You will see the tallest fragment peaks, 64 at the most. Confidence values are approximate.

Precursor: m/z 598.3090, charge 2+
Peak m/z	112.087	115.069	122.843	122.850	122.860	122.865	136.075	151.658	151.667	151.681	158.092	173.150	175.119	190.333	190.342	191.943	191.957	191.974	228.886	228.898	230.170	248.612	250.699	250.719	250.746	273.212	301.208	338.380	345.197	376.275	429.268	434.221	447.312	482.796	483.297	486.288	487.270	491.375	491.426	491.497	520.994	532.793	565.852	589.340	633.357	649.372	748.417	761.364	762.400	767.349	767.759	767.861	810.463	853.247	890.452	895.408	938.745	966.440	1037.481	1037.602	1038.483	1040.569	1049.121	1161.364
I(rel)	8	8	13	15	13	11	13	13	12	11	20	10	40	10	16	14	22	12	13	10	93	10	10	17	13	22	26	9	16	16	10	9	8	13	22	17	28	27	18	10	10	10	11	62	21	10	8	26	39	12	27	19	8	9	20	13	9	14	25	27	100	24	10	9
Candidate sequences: {"[+229.1629]-AQGFEQMR": "almost certain, 99%"}
Modified residues: a TMT 6/10/11-plex tag on the N-terminus
Chemical formula: C48[13C]4H83N14[15N]O15S
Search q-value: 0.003
Protein's organism: Lacticaseibacillus rhamnosus
Order not shown by the fragments: none
What each peak is:
imm R-NH3 112.09
y1-NH3+ 158.09
y1+ 175.12
whole tag 230.17
a1+ 273.21
b1+ 301.21
b2+ 429.27
y3+ 434.22
b3+ 486.29
b4+ 633.36
b5+ 762.40
y6+ 767.35
b6+ 890.45
y7+ 895.41

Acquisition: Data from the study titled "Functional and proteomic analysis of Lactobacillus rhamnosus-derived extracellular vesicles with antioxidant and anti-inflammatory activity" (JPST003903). The sample derives from Lacticaseibacillus rhamnosus. Vesicles lysed in 8 M urea, reduced with DTT, alkylated with iodoacetamide, trypsin digested, C18 desalted, TMT 6-plex labelled and pooled; nano-LC on PepMap C18 50 cm, 180 min gradient, Orbitrap Exploris 480. Recorded for this sample: strain: BS-Pro-8 (KCTC 15876BP); material: bacterial vesicles (extracellular vesicles and cell-derived vesicles, pooled); method: TMT 6-plex, nano-LC C18, Orbitrap Exploris 480; tmt channels: extracellular vesicles and cell-derived vesicles. Peptides were produced with trypsin as the protease. Fragmentation by HCD.